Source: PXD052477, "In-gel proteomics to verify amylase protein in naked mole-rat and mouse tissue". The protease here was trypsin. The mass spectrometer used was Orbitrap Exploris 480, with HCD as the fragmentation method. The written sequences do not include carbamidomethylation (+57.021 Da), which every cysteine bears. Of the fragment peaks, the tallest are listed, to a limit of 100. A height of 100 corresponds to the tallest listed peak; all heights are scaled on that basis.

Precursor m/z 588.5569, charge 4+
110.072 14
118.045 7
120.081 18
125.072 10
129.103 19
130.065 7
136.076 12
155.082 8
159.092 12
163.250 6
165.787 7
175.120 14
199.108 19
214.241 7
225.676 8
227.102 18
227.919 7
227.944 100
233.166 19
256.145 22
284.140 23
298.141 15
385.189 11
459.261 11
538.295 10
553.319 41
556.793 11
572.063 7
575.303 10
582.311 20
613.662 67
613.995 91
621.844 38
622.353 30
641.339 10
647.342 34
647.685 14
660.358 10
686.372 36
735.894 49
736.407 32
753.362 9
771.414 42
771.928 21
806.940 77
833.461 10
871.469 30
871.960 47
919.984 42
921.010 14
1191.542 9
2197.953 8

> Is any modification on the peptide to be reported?
No, nothing to report.

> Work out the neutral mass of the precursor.
Take the m/z, subtract 1.00728, multiply what remains by 4, and you get 2350.198 Da.

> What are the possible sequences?
* AGPWTPEAAVEHPEAVRQLHR 99%

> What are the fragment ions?
613.995: y16+++ M+1 | 806.940: y14++ | 613.662: y16+++ | 735.894: y12++ | 919.984: y16++ | 771.414: y13++ | 553.319: y4+ | 621.844: y10++ | 686.372: y11++ | 647.342: y17+++ | 871.469: y15++ | 284.140: internal PW | 256.145: internal PW-CO | 199.108: internal TP | 227.102: internal PE | 298.141: internal PEA | 110.072: H immonium | 175.120: y1+ | 159.092: W immonium | 385.189: internal PWT | 538.295: y14+++ | 155.082: internal GP

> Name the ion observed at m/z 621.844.
The ion observed at m/z 621.844 is y10++. It represents the last 10 residues (HPEAVRQLHR), charge 2+.

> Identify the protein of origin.
Betaine--homocysteine S-methyltransferase 1 (Bhmt, O35490, Mus musculus), residues 41 to 61 (shared; other genes: 2).

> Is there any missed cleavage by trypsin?
After R17; 1 in total.

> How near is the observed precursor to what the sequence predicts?
With a calculated m/z of 588.5555, the error comes to +2.3 ppm.